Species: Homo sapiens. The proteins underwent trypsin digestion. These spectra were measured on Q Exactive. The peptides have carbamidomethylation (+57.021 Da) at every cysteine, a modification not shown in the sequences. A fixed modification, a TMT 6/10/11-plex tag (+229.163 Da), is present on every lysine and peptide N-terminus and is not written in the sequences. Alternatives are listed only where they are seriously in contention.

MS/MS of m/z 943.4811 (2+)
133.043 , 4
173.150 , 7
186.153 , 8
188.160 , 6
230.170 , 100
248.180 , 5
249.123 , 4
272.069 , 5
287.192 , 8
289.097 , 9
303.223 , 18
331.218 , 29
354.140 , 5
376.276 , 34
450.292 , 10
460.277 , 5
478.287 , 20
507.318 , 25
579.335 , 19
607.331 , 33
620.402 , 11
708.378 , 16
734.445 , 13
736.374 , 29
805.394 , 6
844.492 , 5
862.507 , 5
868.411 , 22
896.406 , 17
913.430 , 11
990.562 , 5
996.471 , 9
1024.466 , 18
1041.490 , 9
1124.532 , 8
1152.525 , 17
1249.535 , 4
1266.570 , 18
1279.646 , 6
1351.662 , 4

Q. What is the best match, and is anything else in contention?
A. TFEECQQNLMK
Est. probability: 0.99

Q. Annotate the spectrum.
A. 376.28 -> y1; 507.32 -> y2; 620.40 -> y3; 734.45 -> y4; 862.51 -> y5; 990.56 -> y6; 1279.65 -> y8; 331.22 -> b1; 478.29 -> b2; 607.33 -> b3; 736.37 -> b4; 896.41 -> b5; 1024.47 -> b6; 1152.53 -> b7; 1266.57 -> b8; 460.28 -> b2-H2O; 1249.54 -> b8-NH3; 303.22 -> a1; 450.29 -> a2; 579.34 -> a3; 708.38 -> a4; 868.41 -> a5; 996.47 -> a6; 1124.53 -> a7; 289.10 -> internal-CQ; 133.04 -> immonium C(cam); 230.17 -> whole tag